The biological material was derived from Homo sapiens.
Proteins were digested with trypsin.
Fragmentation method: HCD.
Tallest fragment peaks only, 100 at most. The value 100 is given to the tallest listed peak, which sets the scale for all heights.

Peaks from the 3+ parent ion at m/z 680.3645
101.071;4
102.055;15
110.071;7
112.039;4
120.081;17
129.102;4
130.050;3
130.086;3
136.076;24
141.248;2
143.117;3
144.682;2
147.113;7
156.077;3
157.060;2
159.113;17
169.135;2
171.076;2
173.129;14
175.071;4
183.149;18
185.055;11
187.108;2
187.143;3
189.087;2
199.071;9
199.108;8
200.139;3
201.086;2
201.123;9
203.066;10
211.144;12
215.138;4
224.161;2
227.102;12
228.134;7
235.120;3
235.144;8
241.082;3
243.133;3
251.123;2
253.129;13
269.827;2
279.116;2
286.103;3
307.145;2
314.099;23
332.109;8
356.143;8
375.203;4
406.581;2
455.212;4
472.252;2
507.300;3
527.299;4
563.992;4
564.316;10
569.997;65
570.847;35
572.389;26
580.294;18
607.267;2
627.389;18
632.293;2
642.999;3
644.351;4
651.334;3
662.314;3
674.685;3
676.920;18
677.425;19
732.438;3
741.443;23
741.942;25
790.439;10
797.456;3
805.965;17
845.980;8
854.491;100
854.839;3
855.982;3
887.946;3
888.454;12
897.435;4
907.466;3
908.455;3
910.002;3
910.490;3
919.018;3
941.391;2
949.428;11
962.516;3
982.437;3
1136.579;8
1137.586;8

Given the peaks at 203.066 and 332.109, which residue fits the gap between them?
A difference of 129.043 is observed; it matches glutamate (E), residue mass 129.043.

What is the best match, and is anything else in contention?
#1 N(+0.98)SEPEEVIPSRLDIRVGK, probability 0.99

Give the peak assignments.
147.113 y1, 572.389 y5, 570.847 y10(2+), 627.389 y11(2+), 676.920 y12(2+), 741.443 y13(2+), 805.965 y14(2+), 854.491 y15(2+), 569.997 y15(3+), 919.018 y16(2+), 203.066 b2, 332.109 b3, 129.102 y1-H2O, 130.086 y1-NH3, 187.108 y2-NH3, 732.438 y13-H2O(2+), 797.456 y14-NH3(2+), 845.980 y15-NH3(2+), 910.002 y16-H2O(2+), 910.490 y16-NH3(2+), 185.055 b2-H2O, 314.099 b3-H2O, 175.071 a2, 674.685 precursor-NH3(3+), 356.143 int. EPE, 455.212 int. PEEV, 472.252 int. SRLD, 102.055 E immonium, 677.425 y12(2+) M+1, 741.942 y13(2+) M+1